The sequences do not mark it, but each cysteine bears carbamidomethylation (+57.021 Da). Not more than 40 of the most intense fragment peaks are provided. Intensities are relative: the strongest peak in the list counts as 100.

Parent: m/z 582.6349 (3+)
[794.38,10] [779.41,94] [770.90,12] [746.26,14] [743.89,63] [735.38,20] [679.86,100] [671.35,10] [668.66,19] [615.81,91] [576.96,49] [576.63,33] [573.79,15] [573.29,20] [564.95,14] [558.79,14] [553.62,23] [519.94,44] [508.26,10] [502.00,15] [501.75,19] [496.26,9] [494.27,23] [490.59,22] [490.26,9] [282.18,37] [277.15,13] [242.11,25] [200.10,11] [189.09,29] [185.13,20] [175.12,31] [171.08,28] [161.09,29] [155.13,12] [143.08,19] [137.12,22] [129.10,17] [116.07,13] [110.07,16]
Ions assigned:
* 679.86 = y11^2
* 779.41 = y13^2
* 615.81 = y10^2
* 743.89 = y12^2
* 576.96 = precursor-NH3^3
* 519.94 = y13^3
* 576.63 = precursor-H2O^3
* 175.12 = y1
* 189.09 = b2
* 161.09 = a2
* 171.08 = b2-H2O
* 242.11 = b3-H2O
* 553.62 = y14^3
* 494.27 = y8^2
* 735.38 = y12-NH3^2
* 558.79 = y9^2
* 770.90 = y13-NH3^2
* 200.10 = int(AQ)
* 671.35 = y11-NH3^2
ID: STAQKNESARQQLER
Conf.: confident
Competing matches: -
Modified residues: none
Molecular formula: C69H120N26O27
Calculated monoisotopic mass: 1744.8816 Da
Error: +0.7 ppm
Intensity explained: 68%
Bond coverage: 8 of 14
Organism: Homo sapiens

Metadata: Source organism: Homo sapiens. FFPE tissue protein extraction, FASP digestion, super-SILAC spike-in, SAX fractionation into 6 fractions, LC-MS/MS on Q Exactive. The protease here was trypsin. Ion dissociation was performed by HCD.